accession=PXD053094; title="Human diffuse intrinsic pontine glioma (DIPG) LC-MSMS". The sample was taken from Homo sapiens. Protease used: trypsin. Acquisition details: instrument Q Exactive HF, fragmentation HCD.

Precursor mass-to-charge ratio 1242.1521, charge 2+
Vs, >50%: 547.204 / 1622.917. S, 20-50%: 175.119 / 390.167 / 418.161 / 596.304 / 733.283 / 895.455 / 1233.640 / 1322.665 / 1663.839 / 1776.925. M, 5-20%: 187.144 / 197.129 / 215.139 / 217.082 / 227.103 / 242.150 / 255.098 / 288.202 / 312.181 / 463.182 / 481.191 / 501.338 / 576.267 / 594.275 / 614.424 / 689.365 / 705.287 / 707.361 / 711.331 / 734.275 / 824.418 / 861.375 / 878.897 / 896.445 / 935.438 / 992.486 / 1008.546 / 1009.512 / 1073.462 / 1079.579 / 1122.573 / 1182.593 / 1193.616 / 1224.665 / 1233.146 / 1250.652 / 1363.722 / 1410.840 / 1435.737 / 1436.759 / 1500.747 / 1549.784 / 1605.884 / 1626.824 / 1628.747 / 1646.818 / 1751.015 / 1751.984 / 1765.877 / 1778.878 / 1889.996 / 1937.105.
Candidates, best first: {"SEYTLLLNNLENAIALDFHHR": "good"}
Calculated mass: 2482.2605 Da; Backbone bonds with an ion: 17 of 20; Source protein: Low-density lipoprotein receptor-related protein 4 (LRP4, O75096); Residues: 458-478; Measured neutral mass: 2482.290 Da
Fragment annotation:
175.12	y1
217.08	b2
312.18	y2
463.18	b4-H2O
481.19	b4
576.27	b5-H2O
594.28	b5
596.30	y4
707.36	b6
711.33	y5
824.42	y6
895.46	y7
1008.55	y8
1079.58	y9
1193.62	y10
1233.15	parent-H2O 2+
1233.64	parent-NH3 2+
1322.67	y11
1435.74	y12
1549.78	y13
1646.82	y14-NH3
1663.84	y14
1776.93	y15
1890.00	y16